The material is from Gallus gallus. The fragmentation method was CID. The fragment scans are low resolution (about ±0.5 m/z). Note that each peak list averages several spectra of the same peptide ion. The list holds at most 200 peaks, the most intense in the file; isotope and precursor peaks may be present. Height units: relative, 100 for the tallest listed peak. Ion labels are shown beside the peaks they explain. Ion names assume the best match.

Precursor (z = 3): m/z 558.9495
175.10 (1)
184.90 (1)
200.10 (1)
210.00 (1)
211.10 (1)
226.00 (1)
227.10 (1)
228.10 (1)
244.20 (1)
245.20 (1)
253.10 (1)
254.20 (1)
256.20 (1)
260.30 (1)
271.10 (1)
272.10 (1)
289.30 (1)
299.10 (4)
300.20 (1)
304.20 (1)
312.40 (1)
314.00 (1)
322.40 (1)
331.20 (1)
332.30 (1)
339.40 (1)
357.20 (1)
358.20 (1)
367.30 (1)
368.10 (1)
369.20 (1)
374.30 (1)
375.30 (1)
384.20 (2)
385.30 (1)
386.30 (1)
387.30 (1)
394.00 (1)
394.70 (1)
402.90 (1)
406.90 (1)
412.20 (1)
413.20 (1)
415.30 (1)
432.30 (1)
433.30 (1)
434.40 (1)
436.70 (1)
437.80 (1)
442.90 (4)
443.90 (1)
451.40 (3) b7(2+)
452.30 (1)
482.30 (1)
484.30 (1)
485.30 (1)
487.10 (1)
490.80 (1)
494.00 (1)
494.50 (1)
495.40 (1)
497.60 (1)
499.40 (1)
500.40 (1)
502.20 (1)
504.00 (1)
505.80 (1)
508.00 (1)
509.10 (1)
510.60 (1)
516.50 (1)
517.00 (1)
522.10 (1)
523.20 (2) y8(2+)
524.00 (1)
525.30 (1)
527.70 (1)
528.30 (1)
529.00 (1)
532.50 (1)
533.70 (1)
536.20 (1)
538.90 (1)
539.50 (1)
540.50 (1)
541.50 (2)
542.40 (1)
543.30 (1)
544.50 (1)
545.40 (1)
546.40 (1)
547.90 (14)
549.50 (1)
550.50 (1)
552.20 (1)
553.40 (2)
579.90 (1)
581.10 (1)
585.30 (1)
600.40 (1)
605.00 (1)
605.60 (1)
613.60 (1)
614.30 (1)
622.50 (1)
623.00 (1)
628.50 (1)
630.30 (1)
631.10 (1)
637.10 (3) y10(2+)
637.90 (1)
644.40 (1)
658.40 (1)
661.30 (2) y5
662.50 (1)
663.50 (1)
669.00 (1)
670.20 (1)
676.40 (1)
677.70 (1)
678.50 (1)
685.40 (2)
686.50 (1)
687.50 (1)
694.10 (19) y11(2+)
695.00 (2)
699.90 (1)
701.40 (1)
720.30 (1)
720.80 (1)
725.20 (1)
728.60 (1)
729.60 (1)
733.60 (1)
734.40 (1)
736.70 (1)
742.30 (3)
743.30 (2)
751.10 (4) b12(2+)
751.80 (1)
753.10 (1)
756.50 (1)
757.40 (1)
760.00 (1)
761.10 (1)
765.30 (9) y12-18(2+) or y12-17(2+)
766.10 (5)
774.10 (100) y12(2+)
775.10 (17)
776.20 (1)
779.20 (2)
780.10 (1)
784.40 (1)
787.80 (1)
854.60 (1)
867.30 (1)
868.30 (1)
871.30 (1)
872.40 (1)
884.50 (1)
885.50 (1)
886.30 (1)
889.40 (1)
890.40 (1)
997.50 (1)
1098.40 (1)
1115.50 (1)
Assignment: KC[Carbamidomethyl]NNLRDLTQQER
Posterior probability: 99%
Also possible: none close
Modifications: carbamidomethylation on C2; Formula: C66H115N25O24S; Calculated monoisotopic mass: 1673.8268 Da; Bonds covered: 7 of 12; Source protein: Ovotransferrin (P02789); Residues: 38-50; Taxon: Gallus gallus; Residues the ladder does not order: N4-L5, R6-D7, T9-E12